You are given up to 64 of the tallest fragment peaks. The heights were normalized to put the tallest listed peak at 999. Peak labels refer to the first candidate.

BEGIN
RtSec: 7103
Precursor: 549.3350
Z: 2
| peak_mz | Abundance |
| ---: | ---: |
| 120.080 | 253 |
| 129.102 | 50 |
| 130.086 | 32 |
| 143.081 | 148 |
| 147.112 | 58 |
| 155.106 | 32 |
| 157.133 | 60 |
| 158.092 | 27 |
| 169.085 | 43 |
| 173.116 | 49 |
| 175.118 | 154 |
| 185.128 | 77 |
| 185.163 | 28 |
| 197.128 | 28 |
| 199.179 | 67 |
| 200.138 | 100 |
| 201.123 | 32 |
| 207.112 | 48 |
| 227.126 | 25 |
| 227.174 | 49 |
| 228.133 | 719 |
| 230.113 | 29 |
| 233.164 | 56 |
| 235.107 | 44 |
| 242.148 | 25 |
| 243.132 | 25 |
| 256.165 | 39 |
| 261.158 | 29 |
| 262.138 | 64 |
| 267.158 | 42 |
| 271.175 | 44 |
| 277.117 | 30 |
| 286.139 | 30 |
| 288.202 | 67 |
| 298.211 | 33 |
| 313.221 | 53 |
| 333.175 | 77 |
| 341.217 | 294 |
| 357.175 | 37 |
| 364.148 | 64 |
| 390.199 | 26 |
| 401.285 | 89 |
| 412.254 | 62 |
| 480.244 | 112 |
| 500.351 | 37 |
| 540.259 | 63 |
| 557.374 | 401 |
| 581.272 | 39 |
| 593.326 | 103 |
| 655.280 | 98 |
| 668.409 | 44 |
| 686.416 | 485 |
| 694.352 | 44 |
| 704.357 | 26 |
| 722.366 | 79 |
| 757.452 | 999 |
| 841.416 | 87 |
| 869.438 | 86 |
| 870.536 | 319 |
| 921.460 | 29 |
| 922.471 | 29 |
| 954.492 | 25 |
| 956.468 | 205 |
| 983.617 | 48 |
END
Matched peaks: 175.118 is y1 +R, 288.202 is y2 +L, 401.285 is y3 +I, 500.351 is y4 +V, 557.374 is y5 +G, 686.416 is y6 +E, 757.452 is y7 +A, 870.536 is y8 +L, 983.617 is y9 +L, 228.133 is b2 +(carb)-AL, 341.217 is b3 +L, 412.254 is b4 +A, 158.092 is y1-NH3, 271.175 is y2-NH3, 668.409 is y6-H2O, 200.138 is a2, 313.221 is a3, 157.133 is int LA-CO, 185.128 is int LA, 199.179 is int LL-CO, 227.174 is int LL, 286.139 is int EGV, 298.211 is int LLA, 357.175 is int AEGV
What it could be:
  (carb)-ALLAEGVILR, high
Modified residues: carbamylation on the N-terminus; Calculated monoisotopic mass: 1096.6604 Da; Cleavages seen: 9 of 9; Protein match: Small ribosomal subunit protein mS23 (MRPS23, Q9Y3D9); Protein positions: 124-133; Taxon: Homo sapiens

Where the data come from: The sample under study is from Homo sapiens. Experimental condition: run type: fraction series; strain: HEK293; material: cells; dose: 1 mg peptide; fraction: 01. Digest: trypsin. The fragmentation method was HCD.